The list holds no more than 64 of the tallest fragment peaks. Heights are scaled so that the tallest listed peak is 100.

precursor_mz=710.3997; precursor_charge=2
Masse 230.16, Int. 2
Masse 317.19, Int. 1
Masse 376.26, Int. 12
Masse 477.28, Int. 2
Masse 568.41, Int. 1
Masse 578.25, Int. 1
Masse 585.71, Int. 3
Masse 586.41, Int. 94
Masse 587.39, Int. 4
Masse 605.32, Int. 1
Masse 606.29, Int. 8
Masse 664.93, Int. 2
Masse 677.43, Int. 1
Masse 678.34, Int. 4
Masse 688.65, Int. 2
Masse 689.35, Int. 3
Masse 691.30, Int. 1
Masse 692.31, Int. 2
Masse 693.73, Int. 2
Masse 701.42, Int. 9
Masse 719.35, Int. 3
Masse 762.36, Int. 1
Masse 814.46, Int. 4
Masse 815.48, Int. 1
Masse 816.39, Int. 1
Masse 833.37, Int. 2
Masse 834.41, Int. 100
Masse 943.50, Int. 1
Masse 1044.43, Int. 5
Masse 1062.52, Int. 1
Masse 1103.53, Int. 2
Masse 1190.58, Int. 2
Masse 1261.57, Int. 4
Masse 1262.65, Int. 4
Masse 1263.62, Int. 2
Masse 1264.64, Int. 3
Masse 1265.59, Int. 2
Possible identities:
1. [+229.1629]-SC[+57.0215]EIDPIK[+229.1629] [very high, 99%]
Modifications: a TMT 6/10/11-plex tag on the N-terminus, carbamidomethylation on C2 and a TMT 6/10/11-plex tag on K8
Formula: C56[13C]8H108N12[15N]2O19S
Calculated mass: 1418.7845 Da
Explained intensity: 80%
Cleavages seen: 5 of 7
Measured neutral mass: 1418.785 Da
Peak identities:
376.26,y1 +K[+229.1629]
586.41,y3 +PI
814.46,y5 +ID
317.19,b1 +[+229.1629]-S
606.29,b3 +C[+57.0215]E
719.35,b4 +I
834.41,b5 +D
1044.43,b7 +PI
568.41,y3-H2O
816.39,b5-H2O
578.25,a3
587.39,y3 M+1
815.48,y5 M+1

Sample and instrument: The biological material was derived from Homo sapiens. Experimental condition: run type: fraction series; strain: Jurkat; material: cells; health: T-cell acute lymphoblastic leukemia cell line; time: 4 hours; tmt channels: vehicle (DMSO) x3, ALV1 1 µM, ALV2 1 µM; fraction: 5. The protease used was trypsin. Run on Orbitrap Fusion Lumos, fragmented with CID. Fragment m/z values are accurate only to about 0.5.